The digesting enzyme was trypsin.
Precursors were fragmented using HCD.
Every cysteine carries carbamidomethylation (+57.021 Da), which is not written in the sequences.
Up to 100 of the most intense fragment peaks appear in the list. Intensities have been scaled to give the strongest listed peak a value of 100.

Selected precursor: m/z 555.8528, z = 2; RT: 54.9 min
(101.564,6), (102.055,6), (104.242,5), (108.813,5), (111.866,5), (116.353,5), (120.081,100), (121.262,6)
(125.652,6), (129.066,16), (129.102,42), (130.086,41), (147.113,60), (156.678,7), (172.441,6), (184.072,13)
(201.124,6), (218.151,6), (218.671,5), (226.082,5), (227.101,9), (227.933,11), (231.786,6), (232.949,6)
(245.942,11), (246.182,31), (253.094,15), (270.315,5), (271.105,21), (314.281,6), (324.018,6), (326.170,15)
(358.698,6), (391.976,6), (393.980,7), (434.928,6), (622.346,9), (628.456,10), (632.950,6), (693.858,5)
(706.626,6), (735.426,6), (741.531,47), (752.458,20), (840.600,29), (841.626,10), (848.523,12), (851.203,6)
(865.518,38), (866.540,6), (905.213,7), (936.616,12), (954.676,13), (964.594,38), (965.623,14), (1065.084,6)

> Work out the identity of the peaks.
147.11 y1; 246.18 y2; 628.46 y5; 741.53 y6; 840.60 y7; 271.11 b2; 865.52 b7; 964.59 b8; 129.10 y1-H2O; 130.09 y1-NH3; 253.09 b2-H2O; 735.43 b6-NH3; 129.07 a1

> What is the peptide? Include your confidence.
[Acetyl]-NNVIRLLVK [0.99]

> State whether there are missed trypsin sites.
The number of missed sites is 1: after R5.

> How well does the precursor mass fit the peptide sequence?
The mass error is -0.9 ppm, as the calculated m/z is 555.8533.

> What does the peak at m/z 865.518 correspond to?
m/z 865.518 corresponds to b7, i.e. the first 7 residues (NNVIRLL), charge 1+.

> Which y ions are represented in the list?
y1, y2, y5, y6 and y7.